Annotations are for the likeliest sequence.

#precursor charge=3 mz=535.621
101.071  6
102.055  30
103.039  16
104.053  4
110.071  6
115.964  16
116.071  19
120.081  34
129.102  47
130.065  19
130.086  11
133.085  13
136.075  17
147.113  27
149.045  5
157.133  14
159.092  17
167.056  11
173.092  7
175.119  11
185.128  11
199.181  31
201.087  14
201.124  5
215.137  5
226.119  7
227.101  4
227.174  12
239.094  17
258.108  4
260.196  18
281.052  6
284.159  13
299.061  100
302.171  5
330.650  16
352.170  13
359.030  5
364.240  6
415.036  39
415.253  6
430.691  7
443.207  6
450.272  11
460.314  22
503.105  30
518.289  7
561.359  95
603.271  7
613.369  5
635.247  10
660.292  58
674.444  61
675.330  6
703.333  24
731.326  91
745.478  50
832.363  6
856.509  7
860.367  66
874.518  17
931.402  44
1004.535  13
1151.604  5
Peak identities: 147.113 y1, 260.196 y2, 460.314 y4, 561.359 y5, 674.444 y6, 745.478 y7, 874.518 y8, 603.271 b4, 660.292 b5, 330.650 b5^2, 731.326 b6, 860.367 b7, 430.691 b7^2, 931.402 b8, 129.102 y1-H2O, 130.086 y1-NH3, 364.240 y7-H2O^2, 856.509 y8-H2O, 703.333 a6, 157.133 AL-CO internal, 173.092 AE-CO internal, 185.128 AL internal, 199.181 LI-CO internal, 201.087 AE internal, 201.124 SL internal, 215.137 LT internal, 227.174 LI internal, 258.108 GAE internal, 284.159 LTS-H2O internal, 302.171 LTS internal, 415.253 LTSL internal, 102.055 imm(E), 104.053 imm(M), 159.092 imm(W)
Assignment: MREWGAEALTSLIK
Match confidence: 99%
Close rivals: n/a
Elemental formula: C71H117N19O21S | Calculated mass: 1603.8392 Da | Protein: Protein MON2 homolog (MON2, Q7Z3U7) | Order not fixed by the main ion series: M1-W4, S11-L12

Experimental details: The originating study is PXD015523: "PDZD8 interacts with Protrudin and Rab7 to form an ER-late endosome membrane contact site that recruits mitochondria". The biological source of the sample is Homo sapiens. Sample conditions: strain: HCT116; material: cells; treatment: DSP crosslinking; extract: immunoprecipitation, on-bead tryptic digest. Protein cleavage by trypsin. The mass spectrometer was Q Exactive Plus. Fragments with a clear isotope pattern were recalculated as singly charged ions.